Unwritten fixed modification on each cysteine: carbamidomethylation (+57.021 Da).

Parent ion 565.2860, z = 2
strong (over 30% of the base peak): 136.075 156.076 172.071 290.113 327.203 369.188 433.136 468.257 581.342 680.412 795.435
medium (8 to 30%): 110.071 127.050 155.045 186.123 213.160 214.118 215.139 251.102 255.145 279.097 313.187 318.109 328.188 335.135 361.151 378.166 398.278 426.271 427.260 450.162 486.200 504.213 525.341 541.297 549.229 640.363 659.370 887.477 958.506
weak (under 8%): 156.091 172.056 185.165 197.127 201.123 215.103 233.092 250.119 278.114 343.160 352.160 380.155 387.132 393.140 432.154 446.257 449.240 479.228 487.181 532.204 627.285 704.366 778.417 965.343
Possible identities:
  GNYDVLVNVH: confident, 99%
Calculated mass: 1128.5564 Da; Mass error: +1.0 ppm; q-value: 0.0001; Protein match: Small ribosomal subunit protein uS9 (rpsI, P66645); Position in protein: 59-68; Protein's organism: Staphylococcus aureus; Cleavage: one end was not made by the enzyme
Fragment annotation: [(156.076, "y1"), (255.145, "y2"), (369.188, "y3"), (468.257, "y4"), (581.342, "y5"), (680.412, "y6"), (795.435, "y7"), (958.506, "y8"), (172.071, "b2"), (335.135, "b3"), (450.162, "b4"), (549.229, "b5"), (352.160, "y3-NH3"), (155.045, "b2-NH3"), (318.109, "b3-NH3"), (432.154, "b4-H2O"), (433.136, "b4-NH3"), (532.204, "b5-NH3"), (185.165, "internal-VL-CO"), (186.123, "internal-VN-CO"), (213.160, "internal-VL"), (214.118, "internal-VN"), (215.103, "internal-DV"), (250.119, "internal-NY-CO"), (251.102, "internal-YD-CO"), (278.114, "internal-NY"), (279.097, "internal-YD"), (313.187, "internal-VNV"), (327.203, "internal-LVN"), (328.188, "internal-DVL"), (378.166, "internal-YDV"), (393.140, "internal-NYD"), (426.271, "internal-VLVN"), (110.071, "immonium H"), (136.075, "immonium Y")]

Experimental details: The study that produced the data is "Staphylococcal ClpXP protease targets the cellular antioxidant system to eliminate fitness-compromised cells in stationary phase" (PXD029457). Sample origin: Staphylococcus aureus. The protease used was trypsin. Spectrometer: Orbitrap Fusion Lumos.